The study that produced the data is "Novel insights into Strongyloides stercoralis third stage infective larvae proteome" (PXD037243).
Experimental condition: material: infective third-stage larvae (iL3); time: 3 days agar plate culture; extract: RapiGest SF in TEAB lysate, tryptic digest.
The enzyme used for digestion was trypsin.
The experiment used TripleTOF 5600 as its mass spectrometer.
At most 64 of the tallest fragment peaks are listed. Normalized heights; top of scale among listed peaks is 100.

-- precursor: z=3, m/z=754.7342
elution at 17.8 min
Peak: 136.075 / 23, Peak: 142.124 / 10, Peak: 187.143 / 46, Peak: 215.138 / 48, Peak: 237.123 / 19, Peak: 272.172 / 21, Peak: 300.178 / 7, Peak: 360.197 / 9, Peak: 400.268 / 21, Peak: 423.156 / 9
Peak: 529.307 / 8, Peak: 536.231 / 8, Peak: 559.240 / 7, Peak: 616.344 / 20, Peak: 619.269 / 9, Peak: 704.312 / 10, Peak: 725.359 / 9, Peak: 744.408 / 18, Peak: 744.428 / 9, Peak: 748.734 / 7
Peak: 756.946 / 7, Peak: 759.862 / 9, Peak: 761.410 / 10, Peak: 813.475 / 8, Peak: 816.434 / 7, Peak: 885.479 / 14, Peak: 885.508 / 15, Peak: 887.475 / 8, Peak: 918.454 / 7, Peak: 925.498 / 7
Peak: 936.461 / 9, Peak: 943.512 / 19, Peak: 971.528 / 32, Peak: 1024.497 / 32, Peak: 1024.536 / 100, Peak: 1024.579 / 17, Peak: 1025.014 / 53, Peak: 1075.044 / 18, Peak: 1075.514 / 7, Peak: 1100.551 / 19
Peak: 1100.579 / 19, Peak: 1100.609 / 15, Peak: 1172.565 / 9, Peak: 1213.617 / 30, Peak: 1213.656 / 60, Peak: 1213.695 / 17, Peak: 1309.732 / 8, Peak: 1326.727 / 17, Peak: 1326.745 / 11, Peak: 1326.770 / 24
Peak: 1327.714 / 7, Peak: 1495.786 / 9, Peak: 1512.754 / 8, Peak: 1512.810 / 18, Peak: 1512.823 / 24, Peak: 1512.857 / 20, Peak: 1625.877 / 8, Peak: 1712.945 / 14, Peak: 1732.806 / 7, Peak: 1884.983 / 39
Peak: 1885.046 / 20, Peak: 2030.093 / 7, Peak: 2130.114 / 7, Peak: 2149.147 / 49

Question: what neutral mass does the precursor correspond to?
From (m/z − 1.00728) × 3 we get 2261.181 Da.

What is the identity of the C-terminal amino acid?
Residue: arginine (R).

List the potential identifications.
{"ITYDGSIWILENLQSEKPR": 0.99}

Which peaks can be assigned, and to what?
immonium Y = 136.08, a2 = 187.14, b2 = 215.14, y2 = 272.17, b3-H2O = 360.20, y3 = 400.27, y4 = 529.31, y5 = 616.34, b6-H2O = 619.27, y6 = 744.41, precursor-H2O+++ = 748.73, y15++ = 885.48, b8-H2O = 918.45, b8 = 936.46, y8 = 971.53, y17++ = 1024.54, y18++ = 1075.04, y9 = 1100.58, y10 = 1213.66, y11-NH3 = 1309.73, y11 = 1326.75, y12-NH3 = 1495.79, y12 = 1512.82, y13 = 1625.88, y14 = 1712.95, y16 = 1884.98

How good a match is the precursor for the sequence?
The deviation from the calculated m/z of 754.7303 is +5.1 ppm.

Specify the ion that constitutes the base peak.
m/z 1024.536 = y17++; the last 17 residues (YDGSIWILENLQSEKPR), charge 2+.